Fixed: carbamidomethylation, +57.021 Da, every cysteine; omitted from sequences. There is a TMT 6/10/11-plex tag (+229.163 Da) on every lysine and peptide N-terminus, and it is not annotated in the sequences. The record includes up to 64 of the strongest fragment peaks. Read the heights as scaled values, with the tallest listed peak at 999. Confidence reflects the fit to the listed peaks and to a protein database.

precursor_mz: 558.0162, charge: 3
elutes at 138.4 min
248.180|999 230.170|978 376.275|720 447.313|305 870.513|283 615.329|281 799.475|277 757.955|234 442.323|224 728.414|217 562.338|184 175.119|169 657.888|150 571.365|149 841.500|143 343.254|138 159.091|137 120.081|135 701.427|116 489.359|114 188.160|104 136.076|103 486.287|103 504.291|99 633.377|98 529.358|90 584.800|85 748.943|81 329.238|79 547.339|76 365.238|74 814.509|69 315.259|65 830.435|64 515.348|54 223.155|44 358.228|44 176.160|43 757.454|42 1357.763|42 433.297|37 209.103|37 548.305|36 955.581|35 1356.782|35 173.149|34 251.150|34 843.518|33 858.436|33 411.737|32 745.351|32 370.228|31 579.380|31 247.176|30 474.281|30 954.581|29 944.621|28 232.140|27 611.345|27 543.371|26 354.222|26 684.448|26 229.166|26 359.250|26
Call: QQEIILWRK
Confidence in the match: high, 99%
Calculated monoisotopic mass: 1671.0238 Da; Backbone bonds with an ion: 7 of 8; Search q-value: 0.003; Protein: Vacuolar protein sorting-associated protein 26A (VPS26A, O75436); Measured neutral mass: 1671.027 Da; Order not fixed by the main ion series: W7-R8
Assignments:
  376.275 y1 +K
  944.621 y5
  529.358 y6++ +I
  358.228 b1 +Q
  486.287 b2 +Q
  615.329 b3 +E
  728.414 b4 +I
  841.500 b5 +I
  954.581 b6 +L
  359.250 y1-NH3
  515.348 y2-NH3
  701.427 y3-NH3
  814.509 y4-NH3
  159.091 immonium W
  230.170 tag ion
  955.581 b6 13C

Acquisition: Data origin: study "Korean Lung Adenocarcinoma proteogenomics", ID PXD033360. Sample origin: Homo sapiens. The sample: material: lung tissue; clinical group: never-smoker lung adenocarcinoma without EGFR or ALK alteration; extract: tryptic peptides, high-pH reversed-phase fraction, global proteome; fraction: 17. The sample was digested using trypsin. Acquisition: HCD on Q Exactive.